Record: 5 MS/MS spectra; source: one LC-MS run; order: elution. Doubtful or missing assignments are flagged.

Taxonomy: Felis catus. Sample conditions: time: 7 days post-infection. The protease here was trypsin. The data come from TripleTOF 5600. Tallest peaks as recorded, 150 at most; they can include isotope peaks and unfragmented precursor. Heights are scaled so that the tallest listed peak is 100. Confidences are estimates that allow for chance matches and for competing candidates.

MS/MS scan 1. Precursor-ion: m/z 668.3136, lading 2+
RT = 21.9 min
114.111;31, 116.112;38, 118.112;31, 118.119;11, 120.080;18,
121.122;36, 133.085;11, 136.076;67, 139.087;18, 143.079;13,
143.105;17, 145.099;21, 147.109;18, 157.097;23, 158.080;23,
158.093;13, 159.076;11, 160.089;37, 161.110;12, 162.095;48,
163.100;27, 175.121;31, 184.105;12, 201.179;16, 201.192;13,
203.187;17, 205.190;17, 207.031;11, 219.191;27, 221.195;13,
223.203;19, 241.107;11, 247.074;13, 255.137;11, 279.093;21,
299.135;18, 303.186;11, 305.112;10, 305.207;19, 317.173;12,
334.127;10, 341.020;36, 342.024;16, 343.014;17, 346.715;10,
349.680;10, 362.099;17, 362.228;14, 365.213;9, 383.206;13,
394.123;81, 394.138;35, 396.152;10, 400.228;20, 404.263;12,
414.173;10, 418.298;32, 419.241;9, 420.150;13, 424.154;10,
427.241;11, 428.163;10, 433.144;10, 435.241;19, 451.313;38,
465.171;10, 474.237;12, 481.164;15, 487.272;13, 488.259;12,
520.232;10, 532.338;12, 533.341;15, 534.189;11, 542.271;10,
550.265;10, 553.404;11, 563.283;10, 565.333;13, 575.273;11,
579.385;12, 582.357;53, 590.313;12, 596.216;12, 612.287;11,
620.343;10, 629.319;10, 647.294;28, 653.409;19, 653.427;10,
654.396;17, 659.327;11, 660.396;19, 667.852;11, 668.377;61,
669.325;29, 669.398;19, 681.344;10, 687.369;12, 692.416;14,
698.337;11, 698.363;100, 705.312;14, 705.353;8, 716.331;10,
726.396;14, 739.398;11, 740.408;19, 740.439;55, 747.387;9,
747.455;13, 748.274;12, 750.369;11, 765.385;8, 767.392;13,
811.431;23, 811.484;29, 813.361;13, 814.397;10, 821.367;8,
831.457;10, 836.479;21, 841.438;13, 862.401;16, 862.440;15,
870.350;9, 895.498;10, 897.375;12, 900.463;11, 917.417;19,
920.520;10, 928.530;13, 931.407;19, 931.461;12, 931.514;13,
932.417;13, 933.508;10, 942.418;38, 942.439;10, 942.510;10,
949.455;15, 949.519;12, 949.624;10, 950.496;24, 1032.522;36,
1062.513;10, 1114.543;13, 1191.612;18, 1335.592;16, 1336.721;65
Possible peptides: no reliable match

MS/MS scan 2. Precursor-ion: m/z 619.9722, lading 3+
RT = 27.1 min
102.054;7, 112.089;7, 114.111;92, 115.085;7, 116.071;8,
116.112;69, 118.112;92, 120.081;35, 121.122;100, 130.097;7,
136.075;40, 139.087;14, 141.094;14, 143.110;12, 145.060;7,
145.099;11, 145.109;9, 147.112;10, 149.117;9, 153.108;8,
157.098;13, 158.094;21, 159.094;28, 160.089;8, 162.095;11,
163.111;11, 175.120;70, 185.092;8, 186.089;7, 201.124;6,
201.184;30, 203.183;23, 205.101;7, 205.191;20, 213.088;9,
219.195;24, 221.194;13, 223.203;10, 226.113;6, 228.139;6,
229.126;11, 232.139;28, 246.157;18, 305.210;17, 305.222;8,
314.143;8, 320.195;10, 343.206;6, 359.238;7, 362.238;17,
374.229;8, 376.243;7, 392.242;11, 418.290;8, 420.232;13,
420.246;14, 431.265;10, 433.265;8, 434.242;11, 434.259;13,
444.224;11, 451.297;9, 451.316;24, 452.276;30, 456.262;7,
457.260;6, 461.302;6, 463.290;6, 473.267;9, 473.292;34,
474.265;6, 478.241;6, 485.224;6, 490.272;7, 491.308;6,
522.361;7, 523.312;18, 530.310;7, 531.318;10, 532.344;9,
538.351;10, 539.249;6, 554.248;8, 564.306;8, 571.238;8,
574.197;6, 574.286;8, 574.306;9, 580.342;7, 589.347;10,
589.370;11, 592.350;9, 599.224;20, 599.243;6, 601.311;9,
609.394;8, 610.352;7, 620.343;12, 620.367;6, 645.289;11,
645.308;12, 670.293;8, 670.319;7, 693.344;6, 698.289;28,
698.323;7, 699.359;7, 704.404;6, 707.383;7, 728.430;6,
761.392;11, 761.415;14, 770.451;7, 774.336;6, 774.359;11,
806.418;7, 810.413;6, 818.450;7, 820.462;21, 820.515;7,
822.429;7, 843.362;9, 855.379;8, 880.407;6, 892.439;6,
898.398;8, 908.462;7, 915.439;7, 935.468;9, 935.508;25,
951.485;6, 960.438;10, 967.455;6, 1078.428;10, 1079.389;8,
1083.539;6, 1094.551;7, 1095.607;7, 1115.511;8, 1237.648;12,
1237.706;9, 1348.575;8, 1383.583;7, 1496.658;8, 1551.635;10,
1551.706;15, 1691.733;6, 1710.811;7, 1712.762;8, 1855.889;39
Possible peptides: none found

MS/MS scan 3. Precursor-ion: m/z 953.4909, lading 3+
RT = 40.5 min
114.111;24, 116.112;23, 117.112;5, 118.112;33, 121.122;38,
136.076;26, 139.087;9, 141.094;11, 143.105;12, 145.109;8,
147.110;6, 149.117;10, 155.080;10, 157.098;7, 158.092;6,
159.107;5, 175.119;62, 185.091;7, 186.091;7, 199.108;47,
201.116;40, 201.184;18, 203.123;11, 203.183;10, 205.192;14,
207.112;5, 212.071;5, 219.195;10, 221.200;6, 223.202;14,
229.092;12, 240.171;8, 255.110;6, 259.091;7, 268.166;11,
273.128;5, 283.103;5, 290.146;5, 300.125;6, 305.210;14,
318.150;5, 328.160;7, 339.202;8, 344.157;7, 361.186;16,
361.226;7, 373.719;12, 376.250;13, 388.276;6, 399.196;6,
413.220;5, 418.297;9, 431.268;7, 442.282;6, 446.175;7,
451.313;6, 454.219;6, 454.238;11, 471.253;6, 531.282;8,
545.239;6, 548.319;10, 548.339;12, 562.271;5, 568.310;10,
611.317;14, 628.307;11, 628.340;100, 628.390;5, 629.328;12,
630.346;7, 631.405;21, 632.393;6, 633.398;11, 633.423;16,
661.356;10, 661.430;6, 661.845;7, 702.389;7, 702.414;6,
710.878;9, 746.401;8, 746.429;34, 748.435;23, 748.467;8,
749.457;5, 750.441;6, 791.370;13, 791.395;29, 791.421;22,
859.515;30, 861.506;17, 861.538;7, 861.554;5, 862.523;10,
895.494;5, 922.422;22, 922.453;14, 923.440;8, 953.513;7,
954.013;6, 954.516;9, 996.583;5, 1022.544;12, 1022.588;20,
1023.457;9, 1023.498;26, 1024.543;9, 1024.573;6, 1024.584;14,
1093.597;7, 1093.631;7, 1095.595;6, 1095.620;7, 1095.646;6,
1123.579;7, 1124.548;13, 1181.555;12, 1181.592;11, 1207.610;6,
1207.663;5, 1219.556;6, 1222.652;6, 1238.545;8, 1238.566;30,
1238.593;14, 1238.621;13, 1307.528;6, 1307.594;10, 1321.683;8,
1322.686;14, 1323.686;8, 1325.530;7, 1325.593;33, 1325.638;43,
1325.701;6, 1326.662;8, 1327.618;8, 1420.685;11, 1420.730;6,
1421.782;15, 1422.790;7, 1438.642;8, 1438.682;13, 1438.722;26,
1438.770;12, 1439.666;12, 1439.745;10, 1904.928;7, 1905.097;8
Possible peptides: no peptide assigned

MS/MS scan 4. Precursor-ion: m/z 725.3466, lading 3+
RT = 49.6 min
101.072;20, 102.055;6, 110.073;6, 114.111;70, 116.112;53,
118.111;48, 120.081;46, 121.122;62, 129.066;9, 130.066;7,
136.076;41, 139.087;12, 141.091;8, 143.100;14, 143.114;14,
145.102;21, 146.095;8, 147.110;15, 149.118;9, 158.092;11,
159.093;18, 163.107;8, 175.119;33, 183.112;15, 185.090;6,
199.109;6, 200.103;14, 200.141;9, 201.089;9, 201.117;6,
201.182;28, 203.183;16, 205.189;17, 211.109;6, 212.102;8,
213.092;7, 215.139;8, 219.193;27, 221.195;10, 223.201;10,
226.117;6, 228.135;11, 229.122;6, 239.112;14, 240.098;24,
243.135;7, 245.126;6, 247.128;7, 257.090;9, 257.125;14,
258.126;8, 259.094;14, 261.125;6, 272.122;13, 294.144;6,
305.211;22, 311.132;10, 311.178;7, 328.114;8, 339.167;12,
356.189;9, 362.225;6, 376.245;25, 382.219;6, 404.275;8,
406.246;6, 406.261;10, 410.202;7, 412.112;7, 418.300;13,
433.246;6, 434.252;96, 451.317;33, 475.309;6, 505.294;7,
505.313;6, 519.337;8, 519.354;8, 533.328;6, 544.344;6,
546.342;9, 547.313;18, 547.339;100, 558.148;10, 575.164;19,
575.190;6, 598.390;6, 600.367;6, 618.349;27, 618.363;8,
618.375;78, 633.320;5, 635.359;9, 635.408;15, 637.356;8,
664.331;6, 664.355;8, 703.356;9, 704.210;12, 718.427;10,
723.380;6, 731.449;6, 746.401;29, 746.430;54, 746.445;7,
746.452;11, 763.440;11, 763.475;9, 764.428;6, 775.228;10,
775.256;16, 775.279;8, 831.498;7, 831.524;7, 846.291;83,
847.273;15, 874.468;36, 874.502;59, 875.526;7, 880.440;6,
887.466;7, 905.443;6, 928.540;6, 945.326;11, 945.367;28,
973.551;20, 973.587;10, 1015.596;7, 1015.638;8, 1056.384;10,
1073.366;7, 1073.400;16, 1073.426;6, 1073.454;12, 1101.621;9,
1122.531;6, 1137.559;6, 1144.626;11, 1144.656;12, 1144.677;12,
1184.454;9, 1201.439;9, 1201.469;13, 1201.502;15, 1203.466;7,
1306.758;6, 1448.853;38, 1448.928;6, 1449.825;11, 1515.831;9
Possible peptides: no reliable match

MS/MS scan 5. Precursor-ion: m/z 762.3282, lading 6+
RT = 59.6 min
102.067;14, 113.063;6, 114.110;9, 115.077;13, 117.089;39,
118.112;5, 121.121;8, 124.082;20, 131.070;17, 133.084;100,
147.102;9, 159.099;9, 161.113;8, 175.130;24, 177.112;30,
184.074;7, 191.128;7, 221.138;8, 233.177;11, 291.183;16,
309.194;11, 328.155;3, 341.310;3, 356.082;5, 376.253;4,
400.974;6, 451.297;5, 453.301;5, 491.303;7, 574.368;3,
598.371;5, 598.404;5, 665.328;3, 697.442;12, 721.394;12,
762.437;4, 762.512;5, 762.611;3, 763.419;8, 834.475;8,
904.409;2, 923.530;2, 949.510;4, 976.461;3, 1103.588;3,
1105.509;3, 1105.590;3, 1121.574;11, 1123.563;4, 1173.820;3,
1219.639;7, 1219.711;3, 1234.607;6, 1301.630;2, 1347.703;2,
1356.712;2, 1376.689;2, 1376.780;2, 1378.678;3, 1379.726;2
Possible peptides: no peptide assigned